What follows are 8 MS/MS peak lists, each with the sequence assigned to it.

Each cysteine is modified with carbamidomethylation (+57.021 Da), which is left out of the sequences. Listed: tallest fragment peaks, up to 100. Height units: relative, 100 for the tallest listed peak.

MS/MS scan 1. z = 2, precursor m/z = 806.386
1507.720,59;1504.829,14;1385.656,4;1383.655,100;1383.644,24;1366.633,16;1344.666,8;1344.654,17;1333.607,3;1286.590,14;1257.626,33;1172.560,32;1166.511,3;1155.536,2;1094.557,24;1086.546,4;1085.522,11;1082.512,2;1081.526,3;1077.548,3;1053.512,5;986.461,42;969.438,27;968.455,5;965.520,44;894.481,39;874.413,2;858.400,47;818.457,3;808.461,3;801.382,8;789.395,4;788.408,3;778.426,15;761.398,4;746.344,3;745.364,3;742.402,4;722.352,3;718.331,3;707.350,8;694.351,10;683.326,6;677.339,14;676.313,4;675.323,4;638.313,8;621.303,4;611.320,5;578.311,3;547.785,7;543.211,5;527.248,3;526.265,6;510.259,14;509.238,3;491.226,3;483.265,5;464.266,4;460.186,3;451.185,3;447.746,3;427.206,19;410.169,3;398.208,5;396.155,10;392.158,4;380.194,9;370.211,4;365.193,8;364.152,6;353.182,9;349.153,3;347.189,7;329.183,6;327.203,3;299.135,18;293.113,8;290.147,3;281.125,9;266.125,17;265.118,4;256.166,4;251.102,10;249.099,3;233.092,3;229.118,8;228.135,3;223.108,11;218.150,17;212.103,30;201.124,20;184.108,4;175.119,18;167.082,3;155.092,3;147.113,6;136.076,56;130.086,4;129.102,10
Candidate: VEPNSVQGYQYEAK
Reliability: near certain, 99%
Monoisotopic mass: 1610.7577 Da; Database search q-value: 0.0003
Peak annotations: 1383.655 is y12, 136.076 is imm. Y, 858.400 is y7, 986.461 is y8, 1172.560 is y10, 212.103 is internal PN, 969.438 is y8-NH3, 201.124 is a2, 299.135 is internal PNS, 218.150 is y2, 1366.633 is y12-NH3, 510.259 is y4, 1286.590 is y11, 1085.522 is y9, 129.102 is y1-H2O, 281.125 is internal PNS-H2O, 801.382 is y6, 229.118 is b2, 638.313 is y5, 293.113 is internal YE, 347.189 is y3, 147.113 is y1, 526.265 is internal PNSVQ, 329.183 is y3-H2O, 364.152 is internal YEA, 683.326 is y12-H2O^2, 968.455 is y8-H2O, 130.086 is y1-NH3, 265.118 is internal YE-CO, 184.108 is internal PN-CO, 349.153 is internal QGY, 228.135 is internal VQ, 509.238 is b5-H2O, 527.248 is b5, 1155.536 is y10-NH3

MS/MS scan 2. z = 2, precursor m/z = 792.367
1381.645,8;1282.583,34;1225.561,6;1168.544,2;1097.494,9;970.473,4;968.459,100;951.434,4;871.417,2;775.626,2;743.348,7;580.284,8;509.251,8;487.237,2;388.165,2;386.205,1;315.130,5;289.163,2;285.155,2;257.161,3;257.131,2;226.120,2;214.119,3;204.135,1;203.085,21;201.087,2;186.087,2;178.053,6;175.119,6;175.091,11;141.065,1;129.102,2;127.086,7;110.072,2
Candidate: AMVGGAEPQYAGYNR
Reliability: near certain, 99%
Monoisotopic mass: 1582.7198 Da; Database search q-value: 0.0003
Peak annotations: 968.459 is y8, 1282.583 is y12, 203.085 is b2, 175.091 is a2, 1097.494 is y9, 1381.645 is y13, 580.284 is y5, 509.251 is y4, 743.348 is y6, 1225.561 is y11, 175.119 is y1, 315.130 is internal GGAE, 951.434 is y8-NH3, 214.119 is internal VGG, 186.087 is internal GGA, 201.087 is internal AE, 1168.544 is y10, 871.417 is y7, 226.120 is internal PQ, 289.163 is y2, 487.237 is b6, 285.155 is internal VGGA

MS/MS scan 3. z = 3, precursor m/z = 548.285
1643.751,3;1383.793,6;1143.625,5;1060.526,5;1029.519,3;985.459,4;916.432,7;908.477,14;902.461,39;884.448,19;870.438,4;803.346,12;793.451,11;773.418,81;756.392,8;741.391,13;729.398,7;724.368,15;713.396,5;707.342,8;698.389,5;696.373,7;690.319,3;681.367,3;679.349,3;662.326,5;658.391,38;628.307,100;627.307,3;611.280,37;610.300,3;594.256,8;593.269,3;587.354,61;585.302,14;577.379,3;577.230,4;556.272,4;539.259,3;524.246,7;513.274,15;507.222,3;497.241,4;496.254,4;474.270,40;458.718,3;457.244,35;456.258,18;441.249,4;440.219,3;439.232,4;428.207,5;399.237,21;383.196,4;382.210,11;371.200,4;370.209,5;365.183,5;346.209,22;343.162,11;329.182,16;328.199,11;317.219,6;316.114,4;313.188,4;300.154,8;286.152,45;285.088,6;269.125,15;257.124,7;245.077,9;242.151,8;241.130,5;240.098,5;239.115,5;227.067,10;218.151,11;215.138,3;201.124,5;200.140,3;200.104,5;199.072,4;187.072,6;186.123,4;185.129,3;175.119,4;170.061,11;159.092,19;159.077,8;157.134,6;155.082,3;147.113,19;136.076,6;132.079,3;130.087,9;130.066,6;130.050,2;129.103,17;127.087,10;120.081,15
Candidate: LAGLSGQNEDQNVGIK
Reliability: very likely, 90%
Monoisotopic mass: 1641.8322 Da; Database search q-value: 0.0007
Peak annotations: 773.418 is y7, 902.461 is y8, 658.391 is y6, 884.448 is y8-H2O, 147.113 is y1, 129.103 is y1-H2O, 329.182 is internal AGLS, 724.368 is b8-NH3, 741.391 is b8, 130.087 is y1-NH3, 242.151 is b3, 756.392 is y7-NH3, 157.134 is a2, 317.219 is y3, 713.396 is a8, 870.438 is b9, 985.459 is b10, 185.129 is b2

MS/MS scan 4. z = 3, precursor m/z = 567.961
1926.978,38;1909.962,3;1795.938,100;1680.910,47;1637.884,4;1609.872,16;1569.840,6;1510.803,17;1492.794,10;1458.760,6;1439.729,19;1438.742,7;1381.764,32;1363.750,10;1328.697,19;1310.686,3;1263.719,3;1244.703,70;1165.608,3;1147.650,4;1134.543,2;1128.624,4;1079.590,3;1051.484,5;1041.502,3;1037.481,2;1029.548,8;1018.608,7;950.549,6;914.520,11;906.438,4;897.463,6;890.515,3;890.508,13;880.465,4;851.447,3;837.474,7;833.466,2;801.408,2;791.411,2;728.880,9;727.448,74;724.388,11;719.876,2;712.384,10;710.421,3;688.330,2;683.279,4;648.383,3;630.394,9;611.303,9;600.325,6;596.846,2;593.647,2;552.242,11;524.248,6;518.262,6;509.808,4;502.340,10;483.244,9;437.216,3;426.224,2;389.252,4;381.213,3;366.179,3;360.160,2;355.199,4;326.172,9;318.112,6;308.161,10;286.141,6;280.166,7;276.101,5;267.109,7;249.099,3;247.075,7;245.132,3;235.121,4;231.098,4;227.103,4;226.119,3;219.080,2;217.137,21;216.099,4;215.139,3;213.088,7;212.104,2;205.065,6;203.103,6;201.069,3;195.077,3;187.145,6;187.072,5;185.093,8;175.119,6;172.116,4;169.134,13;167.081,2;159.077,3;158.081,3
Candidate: M[Oxidation]GAYAIELLLQGHGGR
Reliability: very likely, 90%
Monoisotopic mass: 1700.8668 Da; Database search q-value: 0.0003
Peak annotations: 724.388 is y7, 483.244 is y5, 611.303 is y6, 837.474 is y8, 205.065 is b2, 950.549 is y9, 175.119 is y1, 276.101 is b3, 1263.719 is y12, 1079.590 is y10, 851.447 is precursor^2, 426.224 is y4, 212.104 is b3-CH4SO, 688.330 is b7-CH4SO, 596.846 is y11^2

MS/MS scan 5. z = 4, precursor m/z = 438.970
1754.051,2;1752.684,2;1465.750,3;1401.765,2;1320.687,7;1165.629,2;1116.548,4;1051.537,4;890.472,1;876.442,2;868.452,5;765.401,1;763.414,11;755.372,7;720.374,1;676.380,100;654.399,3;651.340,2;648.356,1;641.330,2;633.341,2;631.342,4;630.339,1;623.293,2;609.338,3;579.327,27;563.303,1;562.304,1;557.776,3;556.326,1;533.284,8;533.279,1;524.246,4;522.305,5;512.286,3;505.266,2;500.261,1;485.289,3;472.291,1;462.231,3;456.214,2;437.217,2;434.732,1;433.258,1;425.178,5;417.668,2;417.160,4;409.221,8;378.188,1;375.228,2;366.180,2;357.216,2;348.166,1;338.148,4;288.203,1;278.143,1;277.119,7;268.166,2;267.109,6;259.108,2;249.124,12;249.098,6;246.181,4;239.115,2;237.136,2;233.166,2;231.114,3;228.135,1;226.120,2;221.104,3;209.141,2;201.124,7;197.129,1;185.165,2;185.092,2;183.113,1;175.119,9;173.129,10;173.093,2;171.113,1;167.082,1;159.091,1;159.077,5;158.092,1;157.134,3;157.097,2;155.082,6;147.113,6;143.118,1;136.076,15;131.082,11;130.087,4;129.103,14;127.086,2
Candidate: SAEHVLTM[Oxidation]LNEHEVK
Reliability: near certain, 99%
Monoisotopic mass: 1751.8512 Da; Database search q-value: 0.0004
Peak annotations: 129.103 is y1-H2O, 131.082 is a2, 755.372 is y6, 147.113 is y1, 159.077 is b2, 868.452 is y7, 425.178 is b4, 524.246 is b5, 130.087 is y1-NH3, 1116.548 is y9, 246.181 is y2, 512.286 is y4, 1465.750 is y12, 641.330 is y5, 375.228 is y3, 1165.629 is y10-CH4SO, 357.216 is y3-H2O, 434.732 is y7^2, 378.188 is y6^2, 720.374 is b7-H2O

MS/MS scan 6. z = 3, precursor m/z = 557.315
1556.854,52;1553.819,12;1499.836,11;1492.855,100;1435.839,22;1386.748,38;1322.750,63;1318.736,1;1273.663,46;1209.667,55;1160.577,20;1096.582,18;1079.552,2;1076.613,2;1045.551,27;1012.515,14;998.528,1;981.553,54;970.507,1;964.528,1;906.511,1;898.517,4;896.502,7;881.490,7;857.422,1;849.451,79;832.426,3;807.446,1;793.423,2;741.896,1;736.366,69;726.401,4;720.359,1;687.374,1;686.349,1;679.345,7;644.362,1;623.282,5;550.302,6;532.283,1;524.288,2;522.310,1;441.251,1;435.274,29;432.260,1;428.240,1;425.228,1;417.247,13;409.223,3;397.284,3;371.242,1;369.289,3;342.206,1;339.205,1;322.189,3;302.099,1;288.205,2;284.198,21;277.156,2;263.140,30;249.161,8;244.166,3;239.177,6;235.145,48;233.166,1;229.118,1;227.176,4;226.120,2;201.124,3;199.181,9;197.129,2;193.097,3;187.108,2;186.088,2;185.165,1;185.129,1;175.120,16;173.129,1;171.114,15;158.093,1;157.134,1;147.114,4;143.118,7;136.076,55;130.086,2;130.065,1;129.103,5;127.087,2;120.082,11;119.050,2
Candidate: IGLLLDM[Oxidation]PLRDIER
Reliability: near certain, 99%
Monoisotopic mass: 1668.9233 Da; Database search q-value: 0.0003
Peak annotations: 1492.855 is y13-CH4SO, 1322.750 is y11-CH4SO, 1209.667 is y10-CH4SO, 981.553 is y8-CH4SO, 1556.854 is y13, 1273.663 is y10, 1386.748 is y11, 1045.551 is y8, 1435.839 is y12-CH4SO, 284.198 is b3, 1160.577 is y9, 1096.582 is y9-CH4SO, 175.120 is y1, 171.114 is b2, 417.247 is y3, 1499.836 is y12, 881.490 is y7-NH3, 143.118 is a2, 898.517 is y7, 369.289 is a4, 397.284 is b4, 342.206 is internal LLD, 158.093 is y1-NH3, 441.251 is y7-NH3^2

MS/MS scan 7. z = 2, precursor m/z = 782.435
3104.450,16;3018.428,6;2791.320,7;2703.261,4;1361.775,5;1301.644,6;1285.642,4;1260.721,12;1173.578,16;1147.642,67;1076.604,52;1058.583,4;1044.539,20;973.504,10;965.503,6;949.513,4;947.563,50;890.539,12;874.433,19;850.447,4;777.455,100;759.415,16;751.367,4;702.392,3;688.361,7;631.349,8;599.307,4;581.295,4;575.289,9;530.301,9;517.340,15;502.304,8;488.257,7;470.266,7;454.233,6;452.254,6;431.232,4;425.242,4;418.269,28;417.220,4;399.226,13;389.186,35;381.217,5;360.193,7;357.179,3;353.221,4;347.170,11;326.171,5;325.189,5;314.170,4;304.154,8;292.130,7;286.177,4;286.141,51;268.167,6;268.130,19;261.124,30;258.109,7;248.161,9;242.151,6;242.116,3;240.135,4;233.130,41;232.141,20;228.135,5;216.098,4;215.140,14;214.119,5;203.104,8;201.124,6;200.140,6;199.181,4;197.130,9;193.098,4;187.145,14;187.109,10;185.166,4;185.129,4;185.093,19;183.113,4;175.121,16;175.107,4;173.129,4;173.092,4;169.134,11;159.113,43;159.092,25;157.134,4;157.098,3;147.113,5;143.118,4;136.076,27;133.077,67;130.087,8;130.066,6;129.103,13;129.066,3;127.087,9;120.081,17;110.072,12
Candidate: TTTLAEGLPYVGLTK
Reliability: near certain, 99%
Monoisotopic mass: 1562.8556 Da; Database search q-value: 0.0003
Peak annotations: 777.455 is y7, 1147.642 is y11, 1076.604 is y10, 286.141 is b3-H2O, 947.563 is y9, 418.269 is y4, 136.076 is imm. Y, 185.093 is b2-H2O, 517.340 is y5, 399.226 is b4-H2O, 129.103 is y1-H2O, 1260.721 is y12, 890.539 is y8, 530.301 is internal PYVGL, 248.161 is y2, 130.087 is y1-NH3, 304.154 is b3, 631.349 is internal PYVGLT, 203.104 is b2, 258.109 is internal AEG, 470.266 is b5-H2O, 360.193 is internal PYV, 268.167 is internal GLP, 1361.775 is y13, 147.113 is y1, 599.307 is b6-H2O, 286.177 is internal TLA, 314.170 is internal LAE, 431.232 is internal GLPY, 175.107 is a2

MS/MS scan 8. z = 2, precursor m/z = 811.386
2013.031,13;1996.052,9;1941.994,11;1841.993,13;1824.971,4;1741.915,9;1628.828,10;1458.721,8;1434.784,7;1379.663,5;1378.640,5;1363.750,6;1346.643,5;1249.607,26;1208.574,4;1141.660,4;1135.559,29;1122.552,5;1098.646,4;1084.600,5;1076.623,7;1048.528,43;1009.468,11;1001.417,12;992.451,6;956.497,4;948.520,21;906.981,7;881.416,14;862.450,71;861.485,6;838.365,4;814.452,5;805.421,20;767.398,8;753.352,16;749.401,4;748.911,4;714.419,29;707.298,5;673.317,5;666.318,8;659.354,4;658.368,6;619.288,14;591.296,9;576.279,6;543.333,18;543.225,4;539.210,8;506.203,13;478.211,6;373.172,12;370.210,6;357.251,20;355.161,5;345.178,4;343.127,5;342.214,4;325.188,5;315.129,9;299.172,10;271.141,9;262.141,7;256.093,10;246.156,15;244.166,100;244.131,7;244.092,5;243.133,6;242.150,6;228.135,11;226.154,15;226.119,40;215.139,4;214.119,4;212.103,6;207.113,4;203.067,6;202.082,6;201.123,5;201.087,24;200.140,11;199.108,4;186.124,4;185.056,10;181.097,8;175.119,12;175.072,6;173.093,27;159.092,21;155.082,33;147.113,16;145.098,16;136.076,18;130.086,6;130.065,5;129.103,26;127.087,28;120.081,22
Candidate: ATAENSWGFDWLPK
Reliability: near certain, 99%
Monoisotopic mass: 1620.7573 Da; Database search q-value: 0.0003
Peak annotations: 244.166 is y2, 862.450 is y7, 1048.528 is y8, 226.119 is b3-H2O, 155.082 is b2-H2O, 1135.559 is y9, 173.093 is b2, 1249.607 is y10, 129.103 is y1-H2O, 201.087 is internal AE, 120.081 is imm. F, 159.092 is imm. W, 357.251 is y3, 805.421 is y6, 543.333 is y4, 147.113 is y1, 145.098 is a2, 226.154 is y2-H2O, 506.203 is internal WGFD, 373.172 is b4, 315.129 is internal AEN, 244.131 is b3, 202.082 is internal NS, 130.086 is y1-NH3, 478.211 is internal SWGF, 355.161 is b4-H2O, 244.092 is internal EN, 1378.640 is y11, 345.178 is a4

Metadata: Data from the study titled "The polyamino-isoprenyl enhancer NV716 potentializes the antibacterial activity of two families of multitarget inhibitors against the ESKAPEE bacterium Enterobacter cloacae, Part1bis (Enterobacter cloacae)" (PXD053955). The specimen is from Enterobacter cloacae. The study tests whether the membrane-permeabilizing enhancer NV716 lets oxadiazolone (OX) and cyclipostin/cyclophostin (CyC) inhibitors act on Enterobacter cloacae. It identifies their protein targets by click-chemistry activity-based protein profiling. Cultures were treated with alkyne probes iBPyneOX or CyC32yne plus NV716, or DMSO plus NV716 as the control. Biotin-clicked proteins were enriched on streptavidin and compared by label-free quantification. The proteins had been digested by trypsin. Measurements were performed with Q Exactive Plus as the instrument. The software merged each recognised isotope cluster into one peak at charge 1.